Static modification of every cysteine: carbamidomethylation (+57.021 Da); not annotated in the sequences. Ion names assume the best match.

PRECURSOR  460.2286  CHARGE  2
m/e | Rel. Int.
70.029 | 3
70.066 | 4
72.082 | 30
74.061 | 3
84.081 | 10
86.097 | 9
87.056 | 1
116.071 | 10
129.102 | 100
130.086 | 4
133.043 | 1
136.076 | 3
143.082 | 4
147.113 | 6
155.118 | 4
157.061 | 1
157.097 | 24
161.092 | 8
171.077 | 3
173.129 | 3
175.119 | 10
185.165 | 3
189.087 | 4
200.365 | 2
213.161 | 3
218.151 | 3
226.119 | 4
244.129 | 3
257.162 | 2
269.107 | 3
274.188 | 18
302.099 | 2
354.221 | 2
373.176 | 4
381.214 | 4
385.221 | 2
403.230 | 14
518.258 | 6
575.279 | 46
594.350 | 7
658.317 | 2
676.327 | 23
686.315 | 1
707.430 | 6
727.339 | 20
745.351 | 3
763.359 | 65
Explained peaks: 175.119 [y1+], 274.188 [y2+], 403.230 [y3+], 518.258 [y4+], 575.279 [y5+], 676.327 [y6+], 763.359 [y7+], 157.097 [b2+], 244.129 [b3+], 257.162 [y2-NH3+], 385.221 [y3-H2O+], 658.317 [y6-H2O+], 745.351 [y7-H2O+], 373.176 [y7-H2O++], 226.119 [b3-H2O+], 129.102 [a2+], 161.092 [internal ST-CO], 171.077 [internal ST-H2O], 189.087 [internal ST], 302.099 [internal GDE], 72.082 [immonium V], 74.061 [immonium T]
Top candidate: GVSTGDEVR (prob. 0.99)
Mods: none
Formula: C36H62N12O16
Theoretical neutral mass: 918.4407 Da
Precursor error: +2.1 ppm
Explained intensity: 76%
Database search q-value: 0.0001
Neutral mass: 918.443 Da
Order taken from the database: G1-V2

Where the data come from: Recorded for this sample: organism: Treponema phagedenis; material: cell pellet. For digestion, trypsin was used. Spectra were acquired on Q Exactive.